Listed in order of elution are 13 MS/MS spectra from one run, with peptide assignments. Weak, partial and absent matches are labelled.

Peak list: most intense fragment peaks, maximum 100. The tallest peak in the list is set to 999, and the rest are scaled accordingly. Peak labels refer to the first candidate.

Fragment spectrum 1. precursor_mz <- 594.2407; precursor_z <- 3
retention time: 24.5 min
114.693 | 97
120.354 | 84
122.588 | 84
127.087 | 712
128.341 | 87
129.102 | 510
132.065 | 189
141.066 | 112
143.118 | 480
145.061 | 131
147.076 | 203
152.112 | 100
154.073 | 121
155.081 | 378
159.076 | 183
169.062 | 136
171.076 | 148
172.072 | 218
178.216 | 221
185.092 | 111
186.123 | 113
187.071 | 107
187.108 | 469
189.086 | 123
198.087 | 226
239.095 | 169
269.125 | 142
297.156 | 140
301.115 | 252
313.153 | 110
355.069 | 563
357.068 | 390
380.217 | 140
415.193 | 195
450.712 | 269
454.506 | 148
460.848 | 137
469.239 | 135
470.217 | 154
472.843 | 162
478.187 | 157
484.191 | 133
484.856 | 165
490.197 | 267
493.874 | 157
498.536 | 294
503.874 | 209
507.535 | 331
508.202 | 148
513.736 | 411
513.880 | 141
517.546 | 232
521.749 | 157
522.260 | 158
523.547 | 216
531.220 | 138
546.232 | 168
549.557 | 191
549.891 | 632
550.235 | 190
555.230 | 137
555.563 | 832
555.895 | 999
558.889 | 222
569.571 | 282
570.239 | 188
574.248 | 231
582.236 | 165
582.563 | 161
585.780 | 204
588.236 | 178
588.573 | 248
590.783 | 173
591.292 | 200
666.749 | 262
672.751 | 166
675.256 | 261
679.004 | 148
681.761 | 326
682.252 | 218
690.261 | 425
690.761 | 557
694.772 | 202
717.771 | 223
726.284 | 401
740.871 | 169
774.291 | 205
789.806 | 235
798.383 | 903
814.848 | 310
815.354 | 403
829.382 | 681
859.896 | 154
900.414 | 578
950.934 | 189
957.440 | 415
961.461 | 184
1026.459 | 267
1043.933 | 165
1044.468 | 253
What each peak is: none
Best match: unassigned

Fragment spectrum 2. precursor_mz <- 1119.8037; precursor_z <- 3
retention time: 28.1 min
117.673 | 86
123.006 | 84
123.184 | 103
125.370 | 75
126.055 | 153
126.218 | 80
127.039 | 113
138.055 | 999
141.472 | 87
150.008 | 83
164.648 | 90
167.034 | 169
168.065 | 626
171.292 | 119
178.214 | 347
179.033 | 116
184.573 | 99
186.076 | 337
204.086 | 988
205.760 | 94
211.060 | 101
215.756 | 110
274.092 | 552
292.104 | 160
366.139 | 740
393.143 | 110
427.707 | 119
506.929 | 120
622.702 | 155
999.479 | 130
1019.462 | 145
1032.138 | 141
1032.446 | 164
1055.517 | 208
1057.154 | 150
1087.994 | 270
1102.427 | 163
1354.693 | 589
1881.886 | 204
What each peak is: none
Best match: unidentified

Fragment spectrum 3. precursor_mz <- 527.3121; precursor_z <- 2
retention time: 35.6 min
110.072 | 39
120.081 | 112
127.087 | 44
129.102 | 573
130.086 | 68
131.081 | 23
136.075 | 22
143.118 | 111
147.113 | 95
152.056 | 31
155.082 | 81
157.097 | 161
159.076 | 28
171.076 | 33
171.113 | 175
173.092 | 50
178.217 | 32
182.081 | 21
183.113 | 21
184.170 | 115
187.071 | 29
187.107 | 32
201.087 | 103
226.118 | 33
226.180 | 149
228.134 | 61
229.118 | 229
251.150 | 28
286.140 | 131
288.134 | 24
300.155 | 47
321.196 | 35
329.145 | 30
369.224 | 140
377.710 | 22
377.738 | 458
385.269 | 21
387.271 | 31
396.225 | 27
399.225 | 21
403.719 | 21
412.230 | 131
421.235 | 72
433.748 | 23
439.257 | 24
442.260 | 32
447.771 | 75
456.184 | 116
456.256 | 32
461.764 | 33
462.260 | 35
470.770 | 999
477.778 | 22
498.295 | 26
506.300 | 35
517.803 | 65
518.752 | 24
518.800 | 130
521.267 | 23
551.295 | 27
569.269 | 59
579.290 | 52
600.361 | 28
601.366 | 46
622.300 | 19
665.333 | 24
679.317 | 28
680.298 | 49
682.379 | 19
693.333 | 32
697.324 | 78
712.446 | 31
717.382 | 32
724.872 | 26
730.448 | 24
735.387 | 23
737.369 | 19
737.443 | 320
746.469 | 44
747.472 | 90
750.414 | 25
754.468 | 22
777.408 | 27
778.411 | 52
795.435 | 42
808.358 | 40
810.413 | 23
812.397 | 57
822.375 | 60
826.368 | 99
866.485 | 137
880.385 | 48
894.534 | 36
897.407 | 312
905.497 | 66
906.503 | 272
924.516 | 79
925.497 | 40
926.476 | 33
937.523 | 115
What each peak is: none
Best match: no confident match

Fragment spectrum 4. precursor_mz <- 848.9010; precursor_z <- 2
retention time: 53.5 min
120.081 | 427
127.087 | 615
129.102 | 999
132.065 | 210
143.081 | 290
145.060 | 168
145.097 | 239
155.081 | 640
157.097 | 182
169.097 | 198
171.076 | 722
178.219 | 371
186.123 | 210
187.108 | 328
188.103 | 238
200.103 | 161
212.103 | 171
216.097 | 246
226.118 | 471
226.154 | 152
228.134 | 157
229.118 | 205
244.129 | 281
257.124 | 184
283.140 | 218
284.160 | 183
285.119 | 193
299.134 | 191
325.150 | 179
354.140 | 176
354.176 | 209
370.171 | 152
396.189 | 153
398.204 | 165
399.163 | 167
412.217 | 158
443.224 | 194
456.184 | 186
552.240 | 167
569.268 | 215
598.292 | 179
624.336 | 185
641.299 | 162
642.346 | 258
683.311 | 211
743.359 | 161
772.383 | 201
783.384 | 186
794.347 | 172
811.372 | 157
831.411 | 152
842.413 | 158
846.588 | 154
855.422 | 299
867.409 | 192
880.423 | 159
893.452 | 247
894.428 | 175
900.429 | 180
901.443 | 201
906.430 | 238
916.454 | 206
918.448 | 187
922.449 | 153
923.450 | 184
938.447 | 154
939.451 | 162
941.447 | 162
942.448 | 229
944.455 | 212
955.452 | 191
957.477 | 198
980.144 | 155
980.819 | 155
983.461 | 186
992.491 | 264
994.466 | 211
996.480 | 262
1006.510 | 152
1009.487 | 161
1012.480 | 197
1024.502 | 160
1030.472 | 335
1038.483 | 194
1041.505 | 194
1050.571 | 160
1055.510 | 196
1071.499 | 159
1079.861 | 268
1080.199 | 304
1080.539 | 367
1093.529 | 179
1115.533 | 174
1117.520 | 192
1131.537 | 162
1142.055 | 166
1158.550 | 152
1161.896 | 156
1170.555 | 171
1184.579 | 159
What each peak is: none
Best match: not identified

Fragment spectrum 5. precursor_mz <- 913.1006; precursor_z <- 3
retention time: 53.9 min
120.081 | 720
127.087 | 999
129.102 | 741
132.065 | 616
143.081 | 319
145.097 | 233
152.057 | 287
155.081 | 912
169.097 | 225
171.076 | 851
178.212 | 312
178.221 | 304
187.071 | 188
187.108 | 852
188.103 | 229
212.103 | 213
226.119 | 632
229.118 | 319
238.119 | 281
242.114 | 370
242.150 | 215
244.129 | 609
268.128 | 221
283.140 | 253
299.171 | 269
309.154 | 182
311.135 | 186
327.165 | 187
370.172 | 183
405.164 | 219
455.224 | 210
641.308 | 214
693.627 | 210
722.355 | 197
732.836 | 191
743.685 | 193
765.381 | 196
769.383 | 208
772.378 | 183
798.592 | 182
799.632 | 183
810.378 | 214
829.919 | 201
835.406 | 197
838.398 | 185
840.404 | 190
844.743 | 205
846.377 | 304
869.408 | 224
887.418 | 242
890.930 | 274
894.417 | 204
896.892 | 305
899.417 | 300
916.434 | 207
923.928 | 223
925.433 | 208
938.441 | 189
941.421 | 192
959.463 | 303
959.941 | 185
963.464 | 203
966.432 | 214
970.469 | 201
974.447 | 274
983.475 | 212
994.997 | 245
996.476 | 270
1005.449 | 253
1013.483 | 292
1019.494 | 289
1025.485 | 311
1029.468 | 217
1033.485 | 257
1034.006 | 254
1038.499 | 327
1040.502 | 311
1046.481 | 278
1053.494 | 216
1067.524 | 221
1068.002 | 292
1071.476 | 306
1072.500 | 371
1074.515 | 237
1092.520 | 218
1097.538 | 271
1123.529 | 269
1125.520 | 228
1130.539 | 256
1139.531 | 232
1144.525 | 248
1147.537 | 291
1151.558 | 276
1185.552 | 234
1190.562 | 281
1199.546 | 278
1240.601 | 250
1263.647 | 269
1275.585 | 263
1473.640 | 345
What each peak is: none
Best match: none found

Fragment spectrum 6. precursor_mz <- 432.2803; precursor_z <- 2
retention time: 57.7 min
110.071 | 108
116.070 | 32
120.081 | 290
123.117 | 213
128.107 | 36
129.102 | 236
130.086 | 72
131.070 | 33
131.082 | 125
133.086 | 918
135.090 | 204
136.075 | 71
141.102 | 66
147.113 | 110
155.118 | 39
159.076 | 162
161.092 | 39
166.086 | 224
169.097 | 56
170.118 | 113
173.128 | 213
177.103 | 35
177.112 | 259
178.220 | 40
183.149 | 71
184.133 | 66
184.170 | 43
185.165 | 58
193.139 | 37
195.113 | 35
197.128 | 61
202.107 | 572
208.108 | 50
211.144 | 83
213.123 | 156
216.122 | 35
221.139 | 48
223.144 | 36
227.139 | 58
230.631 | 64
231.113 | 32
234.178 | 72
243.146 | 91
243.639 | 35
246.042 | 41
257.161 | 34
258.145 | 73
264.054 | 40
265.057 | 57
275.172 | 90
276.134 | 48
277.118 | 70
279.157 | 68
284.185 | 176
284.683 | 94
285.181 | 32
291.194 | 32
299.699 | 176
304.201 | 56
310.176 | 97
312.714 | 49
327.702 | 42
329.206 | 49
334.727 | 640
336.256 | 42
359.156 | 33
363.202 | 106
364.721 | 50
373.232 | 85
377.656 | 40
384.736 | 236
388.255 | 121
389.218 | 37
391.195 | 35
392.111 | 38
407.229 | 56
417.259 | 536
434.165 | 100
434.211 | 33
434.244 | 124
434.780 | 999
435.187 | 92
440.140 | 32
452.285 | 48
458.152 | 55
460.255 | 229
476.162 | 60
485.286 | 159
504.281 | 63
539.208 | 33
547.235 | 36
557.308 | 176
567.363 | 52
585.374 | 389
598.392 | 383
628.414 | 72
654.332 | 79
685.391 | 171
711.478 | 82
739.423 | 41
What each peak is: none
Best match: no reliable match

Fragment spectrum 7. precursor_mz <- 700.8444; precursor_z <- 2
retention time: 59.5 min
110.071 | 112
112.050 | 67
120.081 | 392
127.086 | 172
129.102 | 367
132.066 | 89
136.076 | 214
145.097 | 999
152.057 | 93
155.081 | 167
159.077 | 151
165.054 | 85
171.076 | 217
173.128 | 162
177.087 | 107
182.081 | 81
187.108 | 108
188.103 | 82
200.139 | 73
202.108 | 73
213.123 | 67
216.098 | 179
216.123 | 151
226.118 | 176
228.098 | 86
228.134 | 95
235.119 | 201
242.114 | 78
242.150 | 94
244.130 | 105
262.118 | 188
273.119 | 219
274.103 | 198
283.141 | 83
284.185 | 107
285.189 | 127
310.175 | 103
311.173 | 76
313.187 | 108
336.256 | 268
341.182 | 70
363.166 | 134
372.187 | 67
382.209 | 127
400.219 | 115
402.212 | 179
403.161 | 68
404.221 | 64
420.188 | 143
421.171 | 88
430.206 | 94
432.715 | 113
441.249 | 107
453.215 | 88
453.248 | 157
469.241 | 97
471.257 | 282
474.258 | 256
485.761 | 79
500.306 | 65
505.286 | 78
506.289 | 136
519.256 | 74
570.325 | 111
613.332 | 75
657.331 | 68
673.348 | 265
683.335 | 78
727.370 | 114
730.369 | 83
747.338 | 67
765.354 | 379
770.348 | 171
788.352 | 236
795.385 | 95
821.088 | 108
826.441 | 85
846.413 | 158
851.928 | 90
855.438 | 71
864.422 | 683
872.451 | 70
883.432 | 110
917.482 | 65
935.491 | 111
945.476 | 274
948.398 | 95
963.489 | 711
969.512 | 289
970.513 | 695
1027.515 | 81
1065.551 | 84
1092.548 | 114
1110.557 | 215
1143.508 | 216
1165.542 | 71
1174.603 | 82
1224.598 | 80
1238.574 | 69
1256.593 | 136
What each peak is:
- 177.087: y2
- 235.119: b2
- 765.354: b8
- 864.422: b9
- 432.715: b9++
- 963.489: b10
- 1110.557: b11
- 1224.598: b12
- 159.077: y2-H2O
- 273.119: y3-H2O
- 274.103: y3-NH3
- 420.188: y4-H2O
- 421.171: y4-NH3
- 519.256: y5-H2O
- 747.338: b8-H2O
- 846.413: b9-H2O
- 945.476: b10-H2O
- 1092.548: b11-H2O
- 935.491: a10
- 228.134: internal-VAG
- 363.166: internal-FNT
- 110.071: immonium H
- 120.081: immonium F
Best match: HPSSVAGEVVFNTG, highly likely
Modifications: none
Formula: C61H93N17O21
Theoretical neutral mass: 1399.6732 Da
Backbone bonds with an ion: 6 of 13
From protein: Carbamoyl-phosphate synthase [ammonia], mitochondrial (CPS1, P31327)

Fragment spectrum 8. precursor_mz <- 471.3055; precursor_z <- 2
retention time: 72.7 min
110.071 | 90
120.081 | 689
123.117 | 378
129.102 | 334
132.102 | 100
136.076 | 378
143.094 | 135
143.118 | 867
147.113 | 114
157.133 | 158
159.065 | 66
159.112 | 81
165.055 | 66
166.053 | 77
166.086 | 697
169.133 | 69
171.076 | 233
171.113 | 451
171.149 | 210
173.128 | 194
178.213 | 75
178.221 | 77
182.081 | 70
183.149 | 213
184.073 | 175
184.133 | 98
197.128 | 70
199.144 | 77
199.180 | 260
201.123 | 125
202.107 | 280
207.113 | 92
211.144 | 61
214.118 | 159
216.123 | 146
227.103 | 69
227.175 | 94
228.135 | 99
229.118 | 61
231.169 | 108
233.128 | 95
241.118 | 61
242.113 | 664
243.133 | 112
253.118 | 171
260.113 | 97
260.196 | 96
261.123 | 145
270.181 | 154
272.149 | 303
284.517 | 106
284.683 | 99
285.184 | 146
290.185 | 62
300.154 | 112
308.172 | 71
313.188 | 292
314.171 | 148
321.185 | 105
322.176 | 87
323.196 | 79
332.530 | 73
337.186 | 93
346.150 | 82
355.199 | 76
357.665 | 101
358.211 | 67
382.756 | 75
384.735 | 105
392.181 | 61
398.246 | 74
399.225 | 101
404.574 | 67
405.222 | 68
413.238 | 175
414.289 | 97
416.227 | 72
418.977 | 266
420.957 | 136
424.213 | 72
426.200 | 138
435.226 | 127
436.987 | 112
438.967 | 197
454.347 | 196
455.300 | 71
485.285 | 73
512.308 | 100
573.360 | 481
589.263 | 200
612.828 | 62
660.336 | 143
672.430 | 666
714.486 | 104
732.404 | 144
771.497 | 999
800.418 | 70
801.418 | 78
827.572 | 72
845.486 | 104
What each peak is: none
Best match: unidentified

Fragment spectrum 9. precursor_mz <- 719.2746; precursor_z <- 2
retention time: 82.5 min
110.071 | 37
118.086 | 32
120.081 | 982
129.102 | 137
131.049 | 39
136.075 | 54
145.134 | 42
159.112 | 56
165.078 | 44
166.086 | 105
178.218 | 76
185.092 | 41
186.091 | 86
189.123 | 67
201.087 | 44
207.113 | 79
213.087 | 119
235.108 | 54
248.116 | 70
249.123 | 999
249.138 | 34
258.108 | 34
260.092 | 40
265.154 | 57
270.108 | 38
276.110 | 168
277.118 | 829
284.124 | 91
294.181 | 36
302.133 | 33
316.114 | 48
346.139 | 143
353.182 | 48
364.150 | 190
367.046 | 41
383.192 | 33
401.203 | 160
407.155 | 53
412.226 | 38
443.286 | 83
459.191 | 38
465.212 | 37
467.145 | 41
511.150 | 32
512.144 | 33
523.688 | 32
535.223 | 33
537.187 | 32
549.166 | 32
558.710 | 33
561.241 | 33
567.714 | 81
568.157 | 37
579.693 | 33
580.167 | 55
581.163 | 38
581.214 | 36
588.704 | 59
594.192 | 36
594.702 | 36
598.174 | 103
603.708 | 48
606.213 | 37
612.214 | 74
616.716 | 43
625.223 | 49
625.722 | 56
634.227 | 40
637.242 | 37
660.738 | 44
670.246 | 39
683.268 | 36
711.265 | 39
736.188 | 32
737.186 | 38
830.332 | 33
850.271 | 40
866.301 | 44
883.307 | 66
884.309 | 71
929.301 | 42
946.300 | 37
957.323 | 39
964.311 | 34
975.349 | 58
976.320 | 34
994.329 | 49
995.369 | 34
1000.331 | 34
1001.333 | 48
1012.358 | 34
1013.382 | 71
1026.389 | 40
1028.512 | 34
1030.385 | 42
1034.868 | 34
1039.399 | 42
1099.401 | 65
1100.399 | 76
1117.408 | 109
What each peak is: none
Best match: no reliable match

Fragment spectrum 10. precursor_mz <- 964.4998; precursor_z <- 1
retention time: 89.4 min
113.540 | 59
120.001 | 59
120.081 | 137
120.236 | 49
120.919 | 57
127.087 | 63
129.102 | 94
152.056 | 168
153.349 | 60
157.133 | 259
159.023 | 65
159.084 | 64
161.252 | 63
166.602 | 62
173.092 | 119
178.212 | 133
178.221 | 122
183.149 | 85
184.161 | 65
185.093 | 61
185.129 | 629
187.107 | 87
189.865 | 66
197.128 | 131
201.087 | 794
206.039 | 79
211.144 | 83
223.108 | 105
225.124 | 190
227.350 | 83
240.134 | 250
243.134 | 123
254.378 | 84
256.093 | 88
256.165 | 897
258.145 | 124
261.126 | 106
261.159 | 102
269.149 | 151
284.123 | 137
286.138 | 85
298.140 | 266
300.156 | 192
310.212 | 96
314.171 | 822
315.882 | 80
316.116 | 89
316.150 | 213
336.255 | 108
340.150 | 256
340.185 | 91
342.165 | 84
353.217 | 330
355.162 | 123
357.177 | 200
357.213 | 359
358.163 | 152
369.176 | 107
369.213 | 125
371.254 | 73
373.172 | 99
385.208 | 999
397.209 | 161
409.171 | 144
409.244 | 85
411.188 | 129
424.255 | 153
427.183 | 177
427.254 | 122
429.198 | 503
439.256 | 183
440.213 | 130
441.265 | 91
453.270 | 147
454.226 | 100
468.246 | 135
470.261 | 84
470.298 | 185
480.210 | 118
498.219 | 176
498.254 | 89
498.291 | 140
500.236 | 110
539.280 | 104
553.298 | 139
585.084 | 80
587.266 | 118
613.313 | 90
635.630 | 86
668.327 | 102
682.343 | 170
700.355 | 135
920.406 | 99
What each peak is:
- 185.129: b2
- 256.165: b3
- 385.208: b4
- 498.291: b5
- 613.313: b6
- 700.355: b7
- 682.343: b7-H2O
- 157.133: a2
- 357.213: a4
- 470.298: a5
- 298.140: internal-LDS-H2O
- 314.171: internal-LAE
- 316.150: internal-LDS
- 340.150: internal-ELD-H2O
- 358.163: internal-ELD
- 427.254: internal-LAEL
- 429.198: internal-AELD
- 120.081: immonium F
Best match: ALAELDSVF, highly likely
Modifications: none
Formula: C44H69N9O15
Theoretical neutral mass: 963.4913 Da
Backbone bonds with an ion: 6 of 8
From protein: Arf-GAP domain and FG repeat-containing protein 1 (AGFG1, P52594)

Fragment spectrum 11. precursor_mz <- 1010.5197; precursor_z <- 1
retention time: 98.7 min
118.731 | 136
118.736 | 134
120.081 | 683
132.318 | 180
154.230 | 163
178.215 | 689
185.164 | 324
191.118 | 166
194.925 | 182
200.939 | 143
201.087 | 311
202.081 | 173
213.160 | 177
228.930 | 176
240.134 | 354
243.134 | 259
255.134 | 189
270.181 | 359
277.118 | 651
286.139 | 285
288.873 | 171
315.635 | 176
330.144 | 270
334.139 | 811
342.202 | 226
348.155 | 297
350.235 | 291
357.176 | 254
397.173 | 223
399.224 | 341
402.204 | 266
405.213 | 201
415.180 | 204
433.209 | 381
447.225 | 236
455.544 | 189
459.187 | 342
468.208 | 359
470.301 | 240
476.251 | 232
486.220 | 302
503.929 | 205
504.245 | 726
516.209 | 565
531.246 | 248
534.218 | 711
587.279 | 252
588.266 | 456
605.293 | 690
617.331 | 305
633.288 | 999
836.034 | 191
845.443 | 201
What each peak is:
- 201.087: b2
- 348.155: b3
- 534.218: b5
- 633.288: b6
- 845.443: b8
- 459.187: b4-H2O
- 516.209: b5-H2O
- 605.293: a6
- 270.181: internal-GVI
- 286.139: internal-EGV
- 334.139: internal-FEG
- 399.224: internal-EGVI
- 433.209: internal-FEGV
- 120.081: immonium F
Best match: EAFEGVIVF, highly likely
Modifications: none
Formula: C49H71N9O14
Theoretical neutral mass: 1009.5120 Da
Backbone bonds with an ion: 5 of 8
From protein: Protein strawberry notch homolog 2 (SBNO2, Q9Y2G9)

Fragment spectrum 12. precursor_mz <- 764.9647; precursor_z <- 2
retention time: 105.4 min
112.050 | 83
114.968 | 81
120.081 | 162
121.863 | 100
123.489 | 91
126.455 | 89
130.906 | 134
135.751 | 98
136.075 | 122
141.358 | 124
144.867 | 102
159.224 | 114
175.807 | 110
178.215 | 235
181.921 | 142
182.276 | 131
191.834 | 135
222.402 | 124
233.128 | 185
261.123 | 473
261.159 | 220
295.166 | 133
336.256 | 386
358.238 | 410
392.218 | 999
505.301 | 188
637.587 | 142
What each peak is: none
Best match: unidentified

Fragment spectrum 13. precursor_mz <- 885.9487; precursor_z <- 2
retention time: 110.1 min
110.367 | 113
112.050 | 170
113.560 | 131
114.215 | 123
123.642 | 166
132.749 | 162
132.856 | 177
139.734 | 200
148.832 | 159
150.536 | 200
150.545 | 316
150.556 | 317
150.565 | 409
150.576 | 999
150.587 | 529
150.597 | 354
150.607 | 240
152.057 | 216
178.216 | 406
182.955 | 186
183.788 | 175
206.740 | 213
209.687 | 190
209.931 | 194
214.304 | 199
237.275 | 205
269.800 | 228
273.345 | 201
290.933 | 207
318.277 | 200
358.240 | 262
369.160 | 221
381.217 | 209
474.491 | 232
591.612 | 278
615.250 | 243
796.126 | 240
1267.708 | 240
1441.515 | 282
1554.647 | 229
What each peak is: none
Best match: SSGHRIVRRASSAGESN, less likely

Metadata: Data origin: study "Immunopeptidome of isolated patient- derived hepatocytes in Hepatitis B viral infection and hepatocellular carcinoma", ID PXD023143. The specimen is from Homo sapiens. Protease: none. Fragment spectra were generated by HCD and measured on Orbitrap Fusion Lumos.